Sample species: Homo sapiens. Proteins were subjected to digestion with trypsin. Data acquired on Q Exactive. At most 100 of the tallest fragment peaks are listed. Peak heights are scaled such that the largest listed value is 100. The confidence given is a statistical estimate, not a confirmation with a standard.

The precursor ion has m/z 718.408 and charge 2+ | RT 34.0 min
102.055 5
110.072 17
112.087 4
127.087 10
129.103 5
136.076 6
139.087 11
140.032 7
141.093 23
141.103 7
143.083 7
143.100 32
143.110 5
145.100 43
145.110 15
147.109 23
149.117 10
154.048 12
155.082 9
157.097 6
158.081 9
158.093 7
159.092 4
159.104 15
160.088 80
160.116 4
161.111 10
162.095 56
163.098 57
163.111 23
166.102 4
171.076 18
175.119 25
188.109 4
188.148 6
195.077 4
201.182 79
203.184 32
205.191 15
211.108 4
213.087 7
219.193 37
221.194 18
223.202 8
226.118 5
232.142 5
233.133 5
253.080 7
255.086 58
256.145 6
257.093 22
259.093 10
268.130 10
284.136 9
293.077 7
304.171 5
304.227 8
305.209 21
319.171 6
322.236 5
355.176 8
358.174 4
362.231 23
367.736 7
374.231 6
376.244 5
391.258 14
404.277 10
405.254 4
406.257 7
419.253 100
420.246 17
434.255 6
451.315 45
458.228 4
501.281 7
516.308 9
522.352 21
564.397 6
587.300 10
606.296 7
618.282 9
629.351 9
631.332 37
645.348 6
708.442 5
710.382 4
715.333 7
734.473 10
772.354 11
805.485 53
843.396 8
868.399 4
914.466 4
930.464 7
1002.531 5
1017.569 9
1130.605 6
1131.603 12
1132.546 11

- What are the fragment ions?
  {"y_1 +K[iTRAQ8plex]": 451.315, "y_2 +A": 522.352, "y_3 +W": 708.442, "y_4 +P": 805.485, "y_6 +PD": 1017.569, "b_1 +[iTRAQ8plex]-N": 419.253, "b_2 +P": 516.308, "b_3 +D": 631.332, "b_5 +PW": 914.466, "b_4-H2O": 710.382, "a_1": 391.258, "internal PWA": 355.176, "immonium W": 159.092, "cleaved tag": 305.209}

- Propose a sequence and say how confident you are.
  [iTRAQ8plex]-NPDPWAK[iTRAQ8plex], probability 99%

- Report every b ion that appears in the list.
  b1, b2, b3 and b5.

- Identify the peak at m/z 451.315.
  The ion y_1 gives the peak at m/z 451.315; it corresponds to the last residue (K), charge 1+.

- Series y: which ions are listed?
  y1, y2, y3, y4 and y6.